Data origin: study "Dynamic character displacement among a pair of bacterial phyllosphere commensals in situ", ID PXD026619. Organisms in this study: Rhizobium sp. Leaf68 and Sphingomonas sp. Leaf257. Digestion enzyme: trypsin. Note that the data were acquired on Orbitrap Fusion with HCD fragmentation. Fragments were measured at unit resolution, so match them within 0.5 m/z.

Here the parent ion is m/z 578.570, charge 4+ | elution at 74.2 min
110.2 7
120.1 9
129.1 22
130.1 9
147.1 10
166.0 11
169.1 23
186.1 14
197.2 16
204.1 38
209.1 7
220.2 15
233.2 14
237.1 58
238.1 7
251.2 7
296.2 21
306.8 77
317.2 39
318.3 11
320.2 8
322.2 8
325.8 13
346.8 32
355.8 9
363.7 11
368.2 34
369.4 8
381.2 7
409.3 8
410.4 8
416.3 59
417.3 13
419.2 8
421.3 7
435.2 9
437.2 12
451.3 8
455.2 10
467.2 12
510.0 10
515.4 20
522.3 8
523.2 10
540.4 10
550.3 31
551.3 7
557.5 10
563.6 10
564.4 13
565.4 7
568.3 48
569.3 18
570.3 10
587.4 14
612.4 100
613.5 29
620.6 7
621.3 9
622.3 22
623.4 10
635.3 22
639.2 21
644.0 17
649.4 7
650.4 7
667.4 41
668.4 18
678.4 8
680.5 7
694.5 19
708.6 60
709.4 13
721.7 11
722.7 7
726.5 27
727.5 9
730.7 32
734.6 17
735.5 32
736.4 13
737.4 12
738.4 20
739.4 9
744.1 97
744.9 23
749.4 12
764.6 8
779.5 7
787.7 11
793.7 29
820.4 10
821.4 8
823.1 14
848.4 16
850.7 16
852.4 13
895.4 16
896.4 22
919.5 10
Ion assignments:
m/z 147.1: y1 +K
m/z 204.1: y2 +G
m/z 317.2: y3 +L
m/z 416.3: y4 +V
m/z 515.4: y5 +V
m/z 612.4: y6 +P
m/z 306.8: y6(2+)
m/z 726.5: y7 +N
m/z 730.7: y14(2+)
m/z 787.7: y15(2+) +N
m/z 823.1: y16(2+) +A
m/z 237.1: b2 +VH
m/z 368.2: b3 +M
m/z 455.2: b4 +S
m/z 568.3: b5 +L
m/z 667.4: b6 +V
m/z 738.4: b7 +A
m/z 852.4: b8 +N
m/z 587.4: b11(2+) +PSH
m/z 644.0: b12(2+) +L
m/z 708.6: b13(2+) +E
m/z 744.1: b14(2+) +A
m/z 793.7: b15(2+) +V
m/z 850.7: b16(2+) +N
m/z 129.1: y1-18
m/z 437.2: b4-18
m/z 550.3: b5-18
m/z 649.4: b6-18
m/z 209.1: a2
m/z 369.4: b3 iso1
m/z 417.3: y4 iso1
m/z 551.3: b5-18 iso1
m/z 569.3: b5 iso1
m/z 613.5: y6 iso1
m/z 668.4: b6 iso1
m/z 727.5: y7 iso1
m/z 739.4: b7 iso1
Suggested sequence: VHMSLVANPSHLEAVNPVVLGK
Confidence in the match: 0.99
Molecular formula: C103H171N29O29S
Calculated mass: 2310.2518 Da
Share of listed intensity explained: 58%
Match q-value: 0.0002